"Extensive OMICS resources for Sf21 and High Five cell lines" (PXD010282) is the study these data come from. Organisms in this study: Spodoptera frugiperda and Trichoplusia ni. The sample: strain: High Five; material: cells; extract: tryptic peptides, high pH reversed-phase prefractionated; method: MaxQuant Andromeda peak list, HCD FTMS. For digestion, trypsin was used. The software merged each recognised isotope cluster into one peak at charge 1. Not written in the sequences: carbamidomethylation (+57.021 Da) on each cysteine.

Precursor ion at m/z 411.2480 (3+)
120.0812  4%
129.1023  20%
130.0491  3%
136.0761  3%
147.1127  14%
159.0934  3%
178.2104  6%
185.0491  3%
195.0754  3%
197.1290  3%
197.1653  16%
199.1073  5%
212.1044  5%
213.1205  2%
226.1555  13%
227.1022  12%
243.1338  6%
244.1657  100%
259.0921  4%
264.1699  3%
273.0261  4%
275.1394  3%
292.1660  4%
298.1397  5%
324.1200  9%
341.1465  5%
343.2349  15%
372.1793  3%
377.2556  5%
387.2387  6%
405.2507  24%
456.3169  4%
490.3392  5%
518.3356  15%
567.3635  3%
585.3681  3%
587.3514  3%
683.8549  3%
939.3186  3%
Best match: KYLIEEIVPK
P(correct): 0.99
Mods: none; Molecular formula: C59H98N12O16; Calculated mass: 1230.7224 Da; Share of listed intensity explained: 72%; Bond coverage: 8 of 9; Protein match: Zinc finger MYM-type protein 3 isoform X1 (LOC113499467, A0A7E5W553); Position in protein: 551-560; Measured neutral mass: 1230.722 Da; Residues the ladder does not order: K1-Y2
Peak labels: 147.11 y1 +K, 244.17 y2 +P, 343.23 y3 +V, 456.32 y4 +I, 585.37 y5 +E, 292.17 b2 +KY, 405.25 b3 +L, 518.34 b4 +I, 129.10 y1-H2O, 226.16 y2-H2O, 275.14 b2-NH3, 387.24 b3-H2O, 264.17 a2, 377.26 a3, 490.34 a4, 197.13 int. VP, 243.13 int. IE, 259.09 int. EE, 372.18 int. IEE, 136.08 immonium Y